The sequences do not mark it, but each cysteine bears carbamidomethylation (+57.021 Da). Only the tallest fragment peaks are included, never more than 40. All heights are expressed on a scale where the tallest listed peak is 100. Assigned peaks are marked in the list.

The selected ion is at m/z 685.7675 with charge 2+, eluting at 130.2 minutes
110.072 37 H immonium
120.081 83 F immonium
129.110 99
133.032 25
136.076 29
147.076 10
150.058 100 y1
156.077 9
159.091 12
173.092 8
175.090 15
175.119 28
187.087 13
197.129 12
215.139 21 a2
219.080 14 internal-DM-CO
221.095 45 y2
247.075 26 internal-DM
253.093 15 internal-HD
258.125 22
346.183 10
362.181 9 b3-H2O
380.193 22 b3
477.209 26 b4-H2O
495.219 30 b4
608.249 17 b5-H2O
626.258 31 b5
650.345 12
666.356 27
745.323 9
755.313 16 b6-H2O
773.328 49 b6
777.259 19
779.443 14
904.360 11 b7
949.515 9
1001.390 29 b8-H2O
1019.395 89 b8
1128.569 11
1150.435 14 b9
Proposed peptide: ELHDMFMDMAM
Match confidence: 99%
PTMs: none | Precursor mass error: +2.2 ppm | Share of listed intensity explained: 64% | Cleavages seen: 8 of 10 | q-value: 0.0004 | Neutral mass: 1369.520 Da | Order taken from the database: E1-H3

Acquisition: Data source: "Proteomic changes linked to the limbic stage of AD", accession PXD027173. In terms of species, the sample is from Homo sapiens. Experimental condition: material: brain tissue, entorhinal cortex; clinical group: Alzheimer's disease (Braak stage III-IV); extract: NAS-d3 chemical acetylation, unenriched peptides (global proteome and acetylome). Proteolysis was carried out with trypsin. The spectra come from Q Exactive HF, and fragmentation was by HCD.